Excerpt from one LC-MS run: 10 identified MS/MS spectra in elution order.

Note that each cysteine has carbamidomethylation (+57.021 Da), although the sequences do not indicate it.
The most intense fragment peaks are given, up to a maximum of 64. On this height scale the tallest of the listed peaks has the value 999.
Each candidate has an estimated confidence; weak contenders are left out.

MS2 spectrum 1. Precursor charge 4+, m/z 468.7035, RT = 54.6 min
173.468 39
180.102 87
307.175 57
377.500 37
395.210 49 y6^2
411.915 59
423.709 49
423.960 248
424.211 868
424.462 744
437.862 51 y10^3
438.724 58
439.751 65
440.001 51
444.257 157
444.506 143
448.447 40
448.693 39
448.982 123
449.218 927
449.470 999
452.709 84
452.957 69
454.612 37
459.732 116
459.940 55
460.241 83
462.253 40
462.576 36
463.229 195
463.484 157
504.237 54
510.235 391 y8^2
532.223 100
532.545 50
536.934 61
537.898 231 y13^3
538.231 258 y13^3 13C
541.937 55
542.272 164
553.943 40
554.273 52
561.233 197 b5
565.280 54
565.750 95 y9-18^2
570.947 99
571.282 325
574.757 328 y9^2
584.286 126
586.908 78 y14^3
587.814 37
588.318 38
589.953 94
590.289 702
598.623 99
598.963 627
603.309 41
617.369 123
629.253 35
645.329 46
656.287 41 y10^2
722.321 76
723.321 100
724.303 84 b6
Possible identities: {"LM(ox)ADNYEDDHFRSSR": "90%"}
Formula: C77H114N24O29S; Error: -3.0 ppm; Protein: ELKS/Rab6-interacting/CAST family member 1 (Erc1, Q99MI1)

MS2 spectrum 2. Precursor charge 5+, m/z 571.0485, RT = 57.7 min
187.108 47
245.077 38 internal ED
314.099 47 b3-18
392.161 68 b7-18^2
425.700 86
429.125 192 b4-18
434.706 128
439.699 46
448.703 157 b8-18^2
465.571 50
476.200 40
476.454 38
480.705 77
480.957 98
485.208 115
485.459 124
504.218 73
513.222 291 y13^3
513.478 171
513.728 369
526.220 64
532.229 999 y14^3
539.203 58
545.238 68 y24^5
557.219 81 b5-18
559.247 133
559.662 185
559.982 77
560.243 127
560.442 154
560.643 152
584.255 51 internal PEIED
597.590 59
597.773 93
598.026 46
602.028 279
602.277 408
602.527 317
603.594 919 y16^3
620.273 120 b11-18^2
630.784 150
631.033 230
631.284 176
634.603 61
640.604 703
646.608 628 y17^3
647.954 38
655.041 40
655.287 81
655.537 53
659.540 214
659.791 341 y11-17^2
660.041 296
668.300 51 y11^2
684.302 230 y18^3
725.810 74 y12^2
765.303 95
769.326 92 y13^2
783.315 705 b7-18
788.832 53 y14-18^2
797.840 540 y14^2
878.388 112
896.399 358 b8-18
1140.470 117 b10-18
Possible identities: {"ESDDKPEIEDVGSDEEEEEKKDGDK": "90%"}
Formula: C114H179N29O56; Error: +0.4 ppm; Protein: Heat shock protein HSP 90-alpha (Hsp90aa1, P07901)

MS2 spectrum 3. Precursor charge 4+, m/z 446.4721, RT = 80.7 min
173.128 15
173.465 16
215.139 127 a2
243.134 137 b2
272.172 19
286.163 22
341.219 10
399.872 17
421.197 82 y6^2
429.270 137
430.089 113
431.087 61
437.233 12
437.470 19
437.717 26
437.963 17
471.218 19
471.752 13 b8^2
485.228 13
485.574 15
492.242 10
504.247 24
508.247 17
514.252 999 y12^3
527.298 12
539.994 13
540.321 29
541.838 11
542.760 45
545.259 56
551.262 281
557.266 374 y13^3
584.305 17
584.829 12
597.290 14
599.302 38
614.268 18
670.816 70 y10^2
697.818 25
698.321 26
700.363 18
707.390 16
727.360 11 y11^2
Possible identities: {"IESLIDRDYMERDK": "90%"}
Formula: C75H123N21O27S; Error: -1.4 ppm

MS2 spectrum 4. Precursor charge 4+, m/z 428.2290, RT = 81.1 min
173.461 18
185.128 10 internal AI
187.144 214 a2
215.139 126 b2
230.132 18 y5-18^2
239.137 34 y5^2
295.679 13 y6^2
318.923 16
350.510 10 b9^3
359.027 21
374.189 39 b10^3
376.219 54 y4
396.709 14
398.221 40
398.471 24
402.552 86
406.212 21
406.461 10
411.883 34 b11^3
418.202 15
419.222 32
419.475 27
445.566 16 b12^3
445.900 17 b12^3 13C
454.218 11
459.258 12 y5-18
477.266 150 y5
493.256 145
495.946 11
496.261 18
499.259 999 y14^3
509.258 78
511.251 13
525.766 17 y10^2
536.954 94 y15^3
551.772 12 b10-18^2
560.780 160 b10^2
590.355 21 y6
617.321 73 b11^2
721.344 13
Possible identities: {"TLGLFQHHDAITGTAK": "90%"}
Formula: C76H120N22O23; Error: -1.6 ppm

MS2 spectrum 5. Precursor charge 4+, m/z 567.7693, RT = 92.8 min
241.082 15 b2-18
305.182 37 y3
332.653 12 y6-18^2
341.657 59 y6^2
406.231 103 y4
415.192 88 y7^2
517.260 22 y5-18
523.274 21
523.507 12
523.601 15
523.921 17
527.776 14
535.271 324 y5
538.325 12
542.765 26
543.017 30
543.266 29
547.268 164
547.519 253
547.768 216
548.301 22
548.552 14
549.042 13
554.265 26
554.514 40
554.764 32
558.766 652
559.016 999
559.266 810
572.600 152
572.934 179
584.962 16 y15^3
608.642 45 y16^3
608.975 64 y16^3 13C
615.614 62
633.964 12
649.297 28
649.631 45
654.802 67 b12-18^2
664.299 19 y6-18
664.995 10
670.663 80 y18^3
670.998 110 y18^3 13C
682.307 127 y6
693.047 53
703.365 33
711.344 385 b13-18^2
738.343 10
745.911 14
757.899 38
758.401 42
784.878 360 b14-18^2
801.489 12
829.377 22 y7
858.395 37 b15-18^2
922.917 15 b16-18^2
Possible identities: {"EEGEAFAREHGLIFM(ox)ETSAK": "90%"}
Formula: C98H150N26O34S; Error: -2.1 ppm

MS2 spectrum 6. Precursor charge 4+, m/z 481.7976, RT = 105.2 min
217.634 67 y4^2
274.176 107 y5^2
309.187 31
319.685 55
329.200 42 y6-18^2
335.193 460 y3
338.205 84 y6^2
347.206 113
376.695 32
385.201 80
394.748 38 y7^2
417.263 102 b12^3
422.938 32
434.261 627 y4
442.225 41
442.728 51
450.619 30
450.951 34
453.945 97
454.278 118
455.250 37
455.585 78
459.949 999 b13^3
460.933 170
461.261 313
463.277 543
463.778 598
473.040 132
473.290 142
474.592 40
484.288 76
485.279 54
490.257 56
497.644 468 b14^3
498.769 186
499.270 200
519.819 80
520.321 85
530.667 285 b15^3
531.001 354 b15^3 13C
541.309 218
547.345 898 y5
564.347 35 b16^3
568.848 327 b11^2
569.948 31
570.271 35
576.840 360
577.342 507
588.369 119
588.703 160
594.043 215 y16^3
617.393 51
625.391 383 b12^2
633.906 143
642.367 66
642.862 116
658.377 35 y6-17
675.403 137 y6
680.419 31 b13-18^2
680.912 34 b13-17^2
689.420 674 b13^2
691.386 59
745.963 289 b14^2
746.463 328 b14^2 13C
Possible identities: {"GSGIVTRRPLVLQLVTSK": "90%"}
Formula: C85H154N26O24; Error: -0.8 ppm; Protein: Dynamin-3 (Dnm3, Q8BZ98)

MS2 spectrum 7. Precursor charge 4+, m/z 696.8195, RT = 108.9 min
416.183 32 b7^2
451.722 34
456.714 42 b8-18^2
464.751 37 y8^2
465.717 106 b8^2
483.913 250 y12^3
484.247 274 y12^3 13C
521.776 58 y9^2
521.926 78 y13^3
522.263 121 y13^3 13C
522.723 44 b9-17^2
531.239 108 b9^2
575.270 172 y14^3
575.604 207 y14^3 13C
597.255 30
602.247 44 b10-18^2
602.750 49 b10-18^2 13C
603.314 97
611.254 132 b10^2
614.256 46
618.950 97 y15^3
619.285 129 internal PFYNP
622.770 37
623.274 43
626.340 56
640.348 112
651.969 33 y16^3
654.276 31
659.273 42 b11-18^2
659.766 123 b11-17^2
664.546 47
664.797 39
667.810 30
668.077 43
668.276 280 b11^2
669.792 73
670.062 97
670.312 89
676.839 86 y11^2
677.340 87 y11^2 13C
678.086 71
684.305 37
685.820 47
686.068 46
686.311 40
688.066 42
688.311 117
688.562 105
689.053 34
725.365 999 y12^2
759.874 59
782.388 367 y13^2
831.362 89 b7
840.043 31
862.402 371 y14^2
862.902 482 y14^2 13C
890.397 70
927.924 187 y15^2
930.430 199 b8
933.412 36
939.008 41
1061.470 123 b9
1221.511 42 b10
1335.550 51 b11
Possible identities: {"LHNSYTDVMCNPFYNPGDRIQSR": "90%"}
Formula: C119H178N36O38S2; Error: -2.0 ppm; Protein: Trafficking protein particle complex subunit 2-like protein (Trappc2l, Q9JME7)

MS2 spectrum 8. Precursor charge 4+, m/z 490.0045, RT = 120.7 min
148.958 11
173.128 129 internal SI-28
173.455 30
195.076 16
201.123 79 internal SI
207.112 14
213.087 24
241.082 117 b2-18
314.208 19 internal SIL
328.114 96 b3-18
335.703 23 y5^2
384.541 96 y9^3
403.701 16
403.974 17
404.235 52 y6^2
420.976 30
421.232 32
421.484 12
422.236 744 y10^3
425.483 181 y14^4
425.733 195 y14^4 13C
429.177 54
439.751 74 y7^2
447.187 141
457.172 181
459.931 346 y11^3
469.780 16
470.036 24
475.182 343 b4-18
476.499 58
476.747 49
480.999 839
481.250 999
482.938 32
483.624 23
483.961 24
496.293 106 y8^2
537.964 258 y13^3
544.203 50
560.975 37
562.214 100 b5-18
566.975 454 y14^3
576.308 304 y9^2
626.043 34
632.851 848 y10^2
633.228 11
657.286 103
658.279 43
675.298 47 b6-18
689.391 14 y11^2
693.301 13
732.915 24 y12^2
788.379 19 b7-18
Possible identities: {"EESFSILCIAHPLERR": "99%"}
Formula: C85H137N25O26S; Error: +0.1 ppm; Protein: Ankyrin repeat domain-containing protein 27 (Ankrd27, Q3UMR0)

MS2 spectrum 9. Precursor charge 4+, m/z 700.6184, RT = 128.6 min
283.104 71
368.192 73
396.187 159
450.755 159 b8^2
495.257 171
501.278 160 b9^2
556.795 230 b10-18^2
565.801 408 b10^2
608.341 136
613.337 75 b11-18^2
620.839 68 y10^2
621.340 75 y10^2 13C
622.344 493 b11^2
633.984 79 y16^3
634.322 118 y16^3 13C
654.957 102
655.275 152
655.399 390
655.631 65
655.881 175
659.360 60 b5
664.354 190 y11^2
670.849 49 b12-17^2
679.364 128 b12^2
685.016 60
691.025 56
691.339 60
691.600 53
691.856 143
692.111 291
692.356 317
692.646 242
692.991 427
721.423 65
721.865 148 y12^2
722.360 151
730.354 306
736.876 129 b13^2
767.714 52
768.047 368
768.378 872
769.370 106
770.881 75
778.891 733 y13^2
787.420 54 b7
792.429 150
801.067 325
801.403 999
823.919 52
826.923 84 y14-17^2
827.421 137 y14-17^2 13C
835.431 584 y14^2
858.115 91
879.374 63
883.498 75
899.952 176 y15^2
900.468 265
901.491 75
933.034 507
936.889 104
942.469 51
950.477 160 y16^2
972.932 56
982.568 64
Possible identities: {"NRQFIAGLTELNDSPVPLELERCK": "90%"}
Formula: C121H199N35O39S; Error: +2.1 ppm

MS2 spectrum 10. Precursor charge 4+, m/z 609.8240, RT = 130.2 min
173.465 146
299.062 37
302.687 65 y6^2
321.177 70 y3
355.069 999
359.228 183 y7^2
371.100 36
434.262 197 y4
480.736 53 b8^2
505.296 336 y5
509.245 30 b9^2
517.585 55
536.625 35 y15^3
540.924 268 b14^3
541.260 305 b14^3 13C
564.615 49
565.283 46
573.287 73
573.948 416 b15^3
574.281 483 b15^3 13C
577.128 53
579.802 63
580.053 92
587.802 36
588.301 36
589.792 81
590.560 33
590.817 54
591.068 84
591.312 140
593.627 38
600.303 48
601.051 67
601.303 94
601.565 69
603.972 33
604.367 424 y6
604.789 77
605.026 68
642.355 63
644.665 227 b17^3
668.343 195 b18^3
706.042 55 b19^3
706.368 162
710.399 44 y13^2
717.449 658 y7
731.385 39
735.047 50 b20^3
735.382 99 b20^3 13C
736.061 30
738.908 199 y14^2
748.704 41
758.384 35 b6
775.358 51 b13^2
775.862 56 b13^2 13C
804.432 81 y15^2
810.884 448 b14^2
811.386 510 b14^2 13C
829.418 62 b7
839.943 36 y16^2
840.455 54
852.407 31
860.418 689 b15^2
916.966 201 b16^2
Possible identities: {"KIENLCAMGFDRNAVIVALSSK": "99%"}
Formula: C105H178N30O32S2; Error: +0.2 ppm; Protein: Ubiquitin-conjugating enzyme E2 K (Ube2k, P61087)

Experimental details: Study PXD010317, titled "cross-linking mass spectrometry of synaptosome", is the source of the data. The sample comes from Mus musculus. Sample conditions: run type: fraction series; strain: C57BL/6; material: hippocampus; extract: synaptosome fraction; treatment: DSSO cross-linking; fraction: SCX fraction 19. The peptides result from digestion with trypsin. Which instrument and fragmentation? LTQ Orbitrap Elite and CID.